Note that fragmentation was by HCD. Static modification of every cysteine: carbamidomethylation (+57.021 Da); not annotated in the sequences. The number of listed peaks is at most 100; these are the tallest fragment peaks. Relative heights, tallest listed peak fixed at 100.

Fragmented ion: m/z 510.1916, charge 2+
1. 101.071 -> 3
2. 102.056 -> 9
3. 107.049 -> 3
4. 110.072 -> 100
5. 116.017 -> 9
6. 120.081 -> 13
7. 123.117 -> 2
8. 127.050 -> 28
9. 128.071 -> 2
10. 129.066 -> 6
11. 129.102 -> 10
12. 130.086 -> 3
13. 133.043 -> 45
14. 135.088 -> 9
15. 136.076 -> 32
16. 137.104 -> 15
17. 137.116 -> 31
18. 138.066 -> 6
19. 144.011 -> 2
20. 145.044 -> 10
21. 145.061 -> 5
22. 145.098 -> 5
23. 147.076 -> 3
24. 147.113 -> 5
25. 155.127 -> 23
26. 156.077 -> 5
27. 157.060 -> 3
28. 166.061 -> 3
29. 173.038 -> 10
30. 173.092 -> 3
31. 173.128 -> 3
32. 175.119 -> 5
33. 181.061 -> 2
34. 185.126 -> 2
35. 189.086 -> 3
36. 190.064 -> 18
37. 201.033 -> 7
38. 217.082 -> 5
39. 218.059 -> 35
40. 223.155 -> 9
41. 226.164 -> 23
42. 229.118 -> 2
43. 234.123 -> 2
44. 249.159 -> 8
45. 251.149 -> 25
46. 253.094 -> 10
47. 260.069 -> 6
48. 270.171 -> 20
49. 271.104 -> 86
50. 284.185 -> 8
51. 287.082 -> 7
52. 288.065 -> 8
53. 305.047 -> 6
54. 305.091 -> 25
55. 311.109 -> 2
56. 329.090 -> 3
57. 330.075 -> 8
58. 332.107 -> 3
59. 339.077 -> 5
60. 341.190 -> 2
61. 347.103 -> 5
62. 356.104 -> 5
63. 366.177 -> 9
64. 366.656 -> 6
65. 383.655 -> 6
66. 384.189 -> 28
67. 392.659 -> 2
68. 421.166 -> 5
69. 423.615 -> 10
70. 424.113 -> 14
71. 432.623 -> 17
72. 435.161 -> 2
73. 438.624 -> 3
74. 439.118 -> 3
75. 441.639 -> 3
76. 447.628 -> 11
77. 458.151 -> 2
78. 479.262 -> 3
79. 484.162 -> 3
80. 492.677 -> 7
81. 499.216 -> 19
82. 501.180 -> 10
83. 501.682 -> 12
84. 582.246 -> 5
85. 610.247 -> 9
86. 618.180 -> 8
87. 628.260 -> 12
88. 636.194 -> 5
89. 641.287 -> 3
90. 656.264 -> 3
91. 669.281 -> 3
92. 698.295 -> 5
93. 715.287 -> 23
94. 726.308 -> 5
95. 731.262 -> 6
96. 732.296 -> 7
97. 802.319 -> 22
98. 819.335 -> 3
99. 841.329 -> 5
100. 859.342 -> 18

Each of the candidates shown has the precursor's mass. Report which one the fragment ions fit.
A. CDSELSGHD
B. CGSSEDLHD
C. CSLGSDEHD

Which one? B, CGSSEDLHD.

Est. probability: 99%
Marked peaks: 110.072 (imm(H)), 271.104 (y_2), 133.043 (a_1), 218.059 (b_2), 127.050 (int(GS-H2O)), 384.189 (y_3), 251.149 (int(LH)), 305.091 (b_3), 715.287 (y_6), 802.319 (y_7), 499.216 (y_4), 859.342 (y_8), 190.064 (a_2), 628.260 (y_5), 501.682 (parent-NH3(2+)), 501.180 (parent-H2O(2+)), 253.094 (y_2-H2O), 102.056 (imm(E)), 223.155 (int(LH-CO)), 610.247 (y_5-H2O), 366.177 (y_3-H2O), 618.180 (b_6-H2O), 287.082 (b_3-H2O), 731.262 (b_7-H2O), 421.166 (y_8-H2O(2+)), 145.061 (int(GS)), 217.082 (int(SE)), 841.329 (y_8-H2O), 636.194 (b_6), 332.107 (int(SED)), 189.086 (int(SE-CO)), 229.118 (int(DL)), 392.659 (y_7-H2O(2+))